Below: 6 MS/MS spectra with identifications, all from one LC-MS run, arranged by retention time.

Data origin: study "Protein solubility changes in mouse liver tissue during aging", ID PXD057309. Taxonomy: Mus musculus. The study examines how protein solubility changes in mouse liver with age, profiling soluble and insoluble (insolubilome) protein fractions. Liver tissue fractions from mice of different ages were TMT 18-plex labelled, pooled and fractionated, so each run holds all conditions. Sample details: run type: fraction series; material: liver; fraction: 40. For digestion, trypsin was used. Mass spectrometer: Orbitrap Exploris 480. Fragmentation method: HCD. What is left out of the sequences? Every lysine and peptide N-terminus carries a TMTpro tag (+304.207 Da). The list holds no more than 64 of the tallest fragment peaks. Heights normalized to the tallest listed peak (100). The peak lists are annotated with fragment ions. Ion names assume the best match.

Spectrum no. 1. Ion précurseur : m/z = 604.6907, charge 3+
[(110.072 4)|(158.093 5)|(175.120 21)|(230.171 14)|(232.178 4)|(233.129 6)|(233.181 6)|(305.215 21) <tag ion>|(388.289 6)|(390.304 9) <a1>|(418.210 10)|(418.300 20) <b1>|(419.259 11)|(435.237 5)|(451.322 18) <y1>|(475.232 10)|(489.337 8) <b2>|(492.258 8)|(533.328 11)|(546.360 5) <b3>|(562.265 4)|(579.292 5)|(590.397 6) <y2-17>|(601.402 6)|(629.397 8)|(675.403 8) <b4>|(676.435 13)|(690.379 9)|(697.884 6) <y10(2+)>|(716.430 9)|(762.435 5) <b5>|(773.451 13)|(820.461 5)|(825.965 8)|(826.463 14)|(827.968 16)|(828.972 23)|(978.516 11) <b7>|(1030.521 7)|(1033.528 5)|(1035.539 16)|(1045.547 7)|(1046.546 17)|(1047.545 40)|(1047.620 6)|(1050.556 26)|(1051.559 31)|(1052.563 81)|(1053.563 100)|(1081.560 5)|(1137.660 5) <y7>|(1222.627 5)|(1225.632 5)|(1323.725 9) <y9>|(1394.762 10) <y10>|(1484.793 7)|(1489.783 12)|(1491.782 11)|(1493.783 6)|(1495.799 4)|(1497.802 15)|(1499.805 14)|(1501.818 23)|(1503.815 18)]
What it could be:
1. LAGESESNLRK: 90%
Monoisotopic mass: 1811.0398 Da
Cleavages seen: 7 of 10
Organism: Mus musculus
Probably co-isolated: GGPLSGPYR (2+), giving y1 (175.120); b2 (419.259); y3 (435.237); y4 (492.258); y5 (579.292); b4 (629.397); b5 (716.430); b6 (773.451)

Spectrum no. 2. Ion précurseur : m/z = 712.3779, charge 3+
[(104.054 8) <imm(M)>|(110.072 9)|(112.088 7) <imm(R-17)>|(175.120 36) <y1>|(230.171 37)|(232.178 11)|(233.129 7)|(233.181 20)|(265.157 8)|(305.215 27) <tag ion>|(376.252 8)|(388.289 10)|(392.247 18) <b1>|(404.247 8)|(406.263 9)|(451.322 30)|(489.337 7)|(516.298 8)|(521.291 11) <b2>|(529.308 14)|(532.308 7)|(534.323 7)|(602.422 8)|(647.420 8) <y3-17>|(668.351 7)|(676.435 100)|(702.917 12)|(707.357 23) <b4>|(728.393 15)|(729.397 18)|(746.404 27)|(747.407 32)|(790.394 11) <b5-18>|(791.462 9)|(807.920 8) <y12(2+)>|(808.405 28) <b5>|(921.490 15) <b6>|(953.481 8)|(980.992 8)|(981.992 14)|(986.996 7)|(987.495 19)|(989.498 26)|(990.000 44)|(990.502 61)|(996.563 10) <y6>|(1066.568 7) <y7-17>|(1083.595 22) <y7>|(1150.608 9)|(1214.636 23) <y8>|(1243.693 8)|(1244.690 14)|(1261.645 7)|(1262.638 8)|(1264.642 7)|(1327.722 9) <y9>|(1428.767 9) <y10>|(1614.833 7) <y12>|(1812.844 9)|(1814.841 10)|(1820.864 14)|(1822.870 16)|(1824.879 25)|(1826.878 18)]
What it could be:
1. SEGETIMSSNMGKR: 99%
Monoisotopic mass: 2134.1008 Da
Cleavages seen: 8 of 13
Organism: Mus musculus

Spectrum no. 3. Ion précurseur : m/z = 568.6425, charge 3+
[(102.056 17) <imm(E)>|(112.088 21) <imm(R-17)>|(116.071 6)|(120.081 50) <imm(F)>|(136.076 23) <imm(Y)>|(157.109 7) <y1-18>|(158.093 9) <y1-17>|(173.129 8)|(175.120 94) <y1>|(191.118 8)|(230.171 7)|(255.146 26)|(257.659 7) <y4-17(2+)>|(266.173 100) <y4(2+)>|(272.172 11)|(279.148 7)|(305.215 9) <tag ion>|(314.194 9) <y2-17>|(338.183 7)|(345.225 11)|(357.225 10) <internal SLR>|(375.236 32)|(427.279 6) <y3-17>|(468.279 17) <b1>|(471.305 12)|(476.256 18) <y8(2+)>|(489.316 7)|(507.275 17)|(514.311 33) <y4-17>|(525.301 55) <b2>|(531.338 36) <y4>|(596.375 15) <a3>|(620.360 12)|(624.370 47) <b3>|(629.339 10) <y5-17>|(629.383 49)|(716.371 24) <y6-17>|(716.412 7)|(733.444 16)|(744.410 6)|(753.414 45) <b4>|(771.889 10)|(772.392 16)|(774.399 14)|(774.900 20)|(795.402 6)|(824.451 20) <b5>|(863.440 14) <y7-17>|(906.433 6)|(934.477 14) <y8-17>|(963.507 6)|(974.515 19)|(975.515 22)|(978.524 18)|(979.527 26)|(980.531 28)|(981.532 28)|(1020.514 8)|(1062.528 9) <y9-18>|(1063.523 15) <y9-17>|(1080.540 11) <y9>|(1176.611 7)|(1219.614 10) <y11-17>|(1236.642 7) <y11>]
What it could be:
1. YGVEAFSDSLRR: 99%
Monoisotopic mass: 1702.8963 Da
Cleavages seen: 7 of 11
Probably co-isolated: SDLLMPR (2+), giving y2 (272.172); b2 (507.275); b3 (620.360); y5 (629.383); b4 (733.444); y6 (744.410)

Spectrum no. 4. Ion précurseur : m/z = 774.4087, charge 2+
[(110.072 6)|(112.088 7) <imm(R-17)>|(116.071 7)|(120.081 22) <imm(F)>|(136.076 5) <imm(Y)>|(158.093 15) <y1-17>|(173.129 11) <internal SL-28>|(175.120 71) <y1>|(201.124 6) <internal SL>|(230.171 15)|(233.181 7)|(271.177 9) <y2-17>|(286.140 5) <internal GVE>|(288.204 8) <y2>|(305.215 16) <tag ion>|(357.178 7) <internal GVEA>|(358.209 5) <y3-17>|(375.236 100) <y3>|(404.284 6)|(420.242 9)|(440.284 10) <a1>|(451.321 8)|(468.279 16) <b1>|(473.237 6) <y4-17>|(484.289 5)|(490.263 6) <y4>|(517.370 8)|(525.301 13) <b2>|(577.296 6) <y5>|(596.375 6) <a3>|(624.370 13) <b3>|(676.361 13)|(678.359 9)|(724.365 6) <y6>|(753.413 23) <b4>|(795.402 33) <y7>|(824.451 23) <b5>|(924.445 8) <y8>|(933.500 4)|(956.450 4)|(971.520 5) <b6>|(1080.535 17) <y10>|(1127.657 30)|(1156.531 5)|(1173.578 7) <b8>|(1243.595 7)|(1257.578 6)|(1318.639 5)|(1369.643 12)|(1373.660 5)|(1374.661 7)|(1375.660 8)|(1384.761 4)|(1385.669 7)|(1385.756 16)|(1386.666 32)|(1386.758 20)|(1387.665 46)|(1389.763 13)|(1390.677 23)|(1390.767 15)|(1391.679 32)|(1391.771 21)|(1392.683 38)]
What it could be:
1. YGVEAFSDSLR: 99%
Monoisotopic mass: 1546.7952 Da
Cleavages seen: 10 of 10

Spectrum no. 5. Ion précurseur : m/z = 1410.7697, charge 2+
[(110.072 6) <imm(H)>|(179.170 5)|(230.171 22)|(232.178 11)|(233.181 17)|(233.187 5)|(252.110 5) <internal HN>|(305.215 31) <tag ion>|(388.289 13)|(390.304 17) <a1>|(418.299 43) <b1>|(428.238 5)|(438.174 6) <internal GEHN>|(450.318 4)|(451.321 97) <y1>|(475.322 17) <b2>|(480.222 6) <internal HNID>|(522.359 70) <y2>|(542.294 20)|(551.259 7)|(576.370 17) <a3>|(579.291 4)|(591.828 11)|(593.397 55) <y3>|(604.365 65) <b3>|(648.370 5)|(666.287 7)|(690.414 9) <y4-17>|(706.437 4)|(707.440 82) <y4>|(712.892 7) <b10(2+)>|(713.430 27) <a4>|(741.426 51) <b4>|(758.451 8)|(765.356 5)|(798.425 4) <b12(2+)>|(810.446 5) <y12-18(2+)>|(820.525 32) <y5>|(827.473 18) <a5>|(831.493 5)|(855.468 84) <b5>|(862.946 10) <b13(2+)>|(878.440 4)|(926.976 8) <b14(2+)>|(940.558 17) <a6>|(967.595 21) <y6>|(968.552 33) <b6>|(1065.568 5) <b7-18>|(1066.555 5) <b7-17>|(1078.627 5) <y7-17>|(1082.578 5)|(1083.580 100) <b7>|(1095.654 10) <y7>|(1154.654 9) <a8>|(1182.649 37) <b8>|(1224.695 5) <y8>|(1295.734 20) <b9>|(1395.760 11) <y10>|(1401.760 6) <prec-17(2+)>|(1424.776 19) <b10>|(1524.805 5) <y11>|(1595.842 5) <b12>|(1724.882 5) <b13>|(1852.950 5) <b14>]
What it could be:
1. LGEHNIDVLEGNEQFINAAK as its M+1 isotope: 90%
Monoisotopic mass: 2818.5111 Da
Cleavages seen: 18 of 19

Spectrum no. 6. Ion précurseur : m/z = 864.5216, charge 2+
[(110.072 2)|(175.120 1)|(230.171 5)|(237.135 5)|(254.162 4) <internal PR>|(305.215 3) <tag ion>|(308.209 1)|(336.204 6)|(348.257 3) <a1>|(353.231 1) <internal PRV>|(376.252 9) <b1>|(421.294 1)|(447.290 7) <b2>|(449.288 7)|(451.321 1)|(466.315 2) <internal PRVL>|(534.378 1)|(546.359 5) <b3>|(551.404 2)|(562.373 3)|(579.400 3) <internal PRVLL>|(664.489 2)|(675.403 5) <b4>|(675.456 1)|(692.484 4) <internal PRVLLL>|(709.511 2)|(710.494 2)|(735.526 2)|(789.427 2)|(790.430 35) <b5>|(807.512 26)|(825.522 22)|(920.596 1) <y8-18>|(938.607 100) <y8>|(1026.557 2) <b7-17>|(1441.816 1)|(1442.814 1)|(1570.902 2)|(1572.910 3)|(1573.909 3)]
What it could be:
1. AAVEDPRVLLLDL: 90%
Monoisotopic mass: 1727.0154 Da
Cleavages seen: 5 of 12
Organism: Mus musculus